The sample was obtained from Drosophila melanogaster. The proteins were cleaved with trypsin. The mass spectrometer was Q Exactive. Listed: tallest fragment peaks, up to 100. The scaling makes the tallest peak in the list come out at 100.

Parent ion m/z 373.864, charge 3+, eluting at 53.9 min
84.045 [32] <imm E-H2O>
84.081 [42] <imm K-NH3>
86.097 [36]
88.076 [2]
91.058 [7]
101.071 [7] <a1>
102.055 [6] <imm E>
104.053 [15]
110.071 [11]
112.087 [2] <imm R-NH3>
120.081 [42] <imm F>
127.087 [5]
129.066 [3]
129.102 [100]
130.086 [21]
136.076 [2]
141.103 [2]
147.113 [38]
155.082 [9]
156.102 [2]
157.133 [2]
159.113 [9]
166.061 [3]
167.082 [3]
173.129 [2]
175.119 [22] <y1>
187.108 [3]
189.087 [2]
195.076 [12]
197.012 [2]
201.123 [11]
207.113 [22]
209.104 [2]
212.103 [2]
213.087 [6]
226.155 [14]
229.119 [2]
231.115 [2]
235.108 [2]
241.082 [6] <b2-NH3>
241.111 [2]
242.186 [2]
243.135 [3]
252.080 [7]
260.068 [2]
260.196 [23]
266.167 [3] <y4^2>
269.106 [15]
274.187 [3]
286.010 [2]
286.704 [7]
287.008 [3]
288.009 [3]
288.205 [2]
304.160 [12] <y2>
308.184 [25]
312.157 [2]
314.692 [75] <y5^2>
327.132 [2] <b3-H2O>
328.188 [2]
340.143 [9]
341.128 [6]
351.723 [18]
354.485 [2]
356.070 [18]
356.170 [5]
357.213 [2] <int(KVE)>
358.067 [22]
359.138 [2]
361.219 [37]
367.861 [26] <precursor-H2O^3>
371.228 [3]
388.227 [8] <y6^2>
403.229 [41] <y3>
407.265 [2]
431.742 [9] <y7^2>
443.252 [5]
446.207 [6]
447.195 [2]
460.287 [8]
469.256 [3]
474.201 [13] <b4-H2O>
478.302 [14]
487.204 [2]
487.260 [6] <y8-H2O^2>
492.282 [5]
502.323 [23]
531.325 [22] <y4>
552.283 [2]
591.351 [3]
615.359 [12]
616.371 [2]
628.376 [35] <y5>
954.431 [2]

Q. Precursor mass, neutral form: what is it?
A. 1118.570 Da, which is the difference m/z − 1.00728 multiplied by 3.

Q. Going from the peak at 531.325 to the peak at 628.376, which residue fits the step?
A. Subtraction gives 97.051, which matches the residue mass of proline (P) (97.053).

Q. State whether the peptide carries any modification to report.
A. No modification to report.

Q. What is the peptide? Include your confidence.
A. QESFPKVER
Probability correct: 99%

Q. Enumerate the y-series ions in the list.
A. y1, y2, y3, y4, y5, y6 and y7.